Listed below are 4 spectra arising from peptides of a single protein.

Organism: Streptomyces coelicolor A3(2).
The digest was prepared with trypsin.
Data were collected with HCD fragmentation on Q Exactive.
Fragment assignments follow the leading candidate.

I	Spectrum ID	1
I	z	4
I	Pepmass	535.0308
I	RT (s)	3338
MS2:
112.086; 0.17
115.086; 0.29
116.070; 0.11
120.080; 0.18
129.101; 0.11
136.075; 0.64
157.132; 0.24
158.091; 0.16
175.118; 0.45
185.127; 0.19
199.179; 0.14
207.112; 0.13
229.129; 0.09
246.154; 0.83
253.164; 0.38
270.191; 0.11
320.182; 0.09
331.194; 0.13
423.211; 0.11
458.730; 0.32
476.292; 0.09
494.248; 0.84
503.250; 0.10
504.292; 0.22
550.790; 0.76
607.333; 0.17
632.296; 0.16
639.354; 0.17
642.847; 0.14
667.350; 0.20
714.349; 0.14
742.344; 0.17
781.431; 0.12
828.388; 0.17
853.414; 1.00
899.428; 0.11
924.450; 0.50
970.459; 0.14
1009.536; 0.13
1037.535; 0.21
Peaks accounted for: [(112.086, "imm(R-NH3)"), (136.075, "imm(Y)"), (157.132, "internal-AL-CO"), (158.091, "y1-NH3"), (175.118, "y1"), (185.127, "internal-AL"), (229.129, "y2-NH3"), (246.154, "y2"), (253.164, "b2-NH3"), (270.191, "b2"), (423.211, "y7++"), (458.730, "y8++"), (476.292, "a4"), (494.248, "y9++"), (503.250, "y4"), (504.292, "b4"), (550.790, "y10++"), (607.333, "y11++"), (632.296, "y5"), (639.354, "a5"), (642.847, "y12++"), (667.350, "b5"), (828.388, "y7-NH3"), (853.414, "b7"), (899.428, "y8-NH3"), (924.450, "b8"), (970.459, "y9-NH3"), (1009.536, "a9"), (1037.535, "b9")]
Hits:
1. LRYAYADALLAAGREQEAR (99%)

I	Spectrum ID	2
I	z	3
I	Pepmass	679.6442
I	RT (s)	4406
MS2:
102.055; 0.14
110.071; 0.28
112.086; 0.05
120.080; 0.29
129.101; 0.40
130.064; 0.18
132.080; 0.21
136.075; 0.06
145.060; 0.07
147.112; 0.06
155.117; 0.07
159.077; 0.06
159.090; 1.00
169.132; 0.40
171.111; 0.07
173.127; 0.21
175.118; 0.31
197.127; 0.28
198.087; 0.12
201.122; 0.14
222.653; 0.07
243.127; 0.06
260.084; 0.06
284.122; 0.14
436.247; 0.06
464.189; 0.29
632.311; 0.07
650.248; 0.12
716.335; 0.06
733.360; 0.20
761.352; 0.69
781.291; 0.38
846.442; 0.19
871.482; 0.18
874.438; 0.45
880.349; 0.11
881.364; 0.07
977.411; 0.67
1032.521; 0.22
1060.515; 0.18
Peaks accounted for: [(102.055, "imm(E)"), (112.086, "imm(R-NH3)"), (145.060, "internal-GS"), (159.090, "imm(W)"), (169.132, "internal-PV-CO"), (175.118, "y1"), (197.127, "internal-PV"), (464.189, "y3"), (632.311, "b6"), (650.248, "y5"), (733.360, "a7"), (761.352, "b7"), (781.291, "y6"), (846.442, "a8"), (874.438, "b8"), (880.349, "y7"), (977.411, "y8"), (1032.521, "a9"), (1060.515, "b9")]
Hits:
1. RMTGSVELWPVMADC(cam)ER (99%)

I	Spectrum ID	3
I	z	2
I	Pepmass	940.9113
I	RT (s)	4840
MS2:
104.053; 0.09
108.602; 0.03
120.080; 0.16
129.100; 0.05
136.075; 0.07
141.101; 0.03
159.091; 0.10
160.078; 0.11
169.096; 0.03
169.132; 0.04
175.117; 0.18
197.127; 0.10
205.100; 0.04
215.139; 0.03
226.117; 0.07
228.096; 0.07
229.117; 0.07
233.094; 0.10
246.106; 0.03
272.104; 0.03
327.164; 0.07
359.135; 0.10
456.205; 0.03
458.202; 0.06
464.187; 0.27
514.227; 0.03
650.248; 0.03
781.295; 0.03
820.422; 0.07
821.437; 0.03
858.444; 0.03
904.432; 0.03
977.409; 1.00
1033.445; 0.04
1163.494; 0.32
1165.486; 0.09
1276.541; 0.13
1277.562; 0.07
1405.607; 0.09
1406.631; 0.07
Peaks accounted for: [(104.053, "imm(M)"), (159.091, "imm(W)"), (169.132, "internal-PV-CO"), (175.117, "y1"), (197.127, "internal-PV"), (205.100, "a2"), (228.096, "internal-TGS-H2O"), (229.117, "internal-VE"), (233.094, "b2"), (246.106, "internal-TGS"), (272.104, "b3-H2O"), (359.135, "b4-H2O"), (458.202, "b5-H2O"), (464.187, "y3"), (514.227, "internal-PVMAD"), (650.248, "y5"), (781.295, "y6"), (904.432, "b8"), (977.409, "y8"), (1163.494, "y9"), (1405.607, "y11")]
Hits:
1. MTGSVELWPVMADC(cam)ER (99%)

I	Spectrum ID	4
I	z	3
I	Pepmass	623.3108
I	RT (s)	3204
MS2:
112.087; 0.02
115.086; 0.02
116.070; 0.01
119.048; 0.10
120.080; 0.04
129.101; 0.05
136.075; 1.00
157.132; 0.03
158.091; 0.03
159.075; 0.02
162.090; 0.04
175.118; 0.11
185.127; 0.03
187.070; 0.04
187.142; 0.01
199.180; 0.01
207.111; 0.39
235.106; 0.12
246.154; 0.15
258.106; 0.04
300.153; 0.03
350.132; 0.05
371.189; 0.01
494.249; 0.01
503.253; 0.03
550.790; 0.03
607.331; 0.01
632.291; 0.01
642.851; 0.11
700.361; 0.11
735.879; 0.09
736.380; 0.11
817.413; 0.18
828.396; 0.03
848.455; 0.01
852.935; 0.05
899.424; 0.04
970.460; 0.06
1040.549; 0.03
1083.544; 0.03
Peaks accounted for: [(112.087, "imm(R-NH3)"), (136.075, "imm(Y)"), (157.132, "internal-AL-CO"), (158.091, "y1-NH3"), (159.075, "internal-AD-CO"), (175.118, "y1"), (185.127, "internal-AL"), (187.070, "internal-AD"), (207.111, "a2"), (235.106, "b2"), (246.154, "y2"), (258.106, "internal-EQ"), (300.153, "internal-DAL"), (350.132, "internal-YAD"), (371.189, "internal-ADAL"), (494.249, "y9++"), (503.253, "y4"), (550.790, "y10++"), (607.331, "y11++"), (632.291, "y5"), (642.851, "y12++"), (700.361, "y13++"), (735.879, "y14++"), (736.380, "y14++ isotope"), (817.413, "y15++"), (828.396, "y7-NH3"), (852.935, "y16++"), (899.424, "y8-NH3"), (970.460, "y9-NH3"), (1083.544, "y10-NH3")]
Hits:
1. YAYADALLAAGREQEAR (99%)

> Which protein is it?
Tetratricopeptide repeat protein (SCO1790, Q9S210).

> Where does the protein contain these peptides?
RMTGSVELWPVMADCER (57-73), MTGSVELWPVMADCER (58-73), LRYAYADALLAAGREQEAR (139-157), YAYADALLAAGREQEAR (141-157).

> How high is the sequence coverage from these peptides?
Coverage = 36/210 residues = 17%.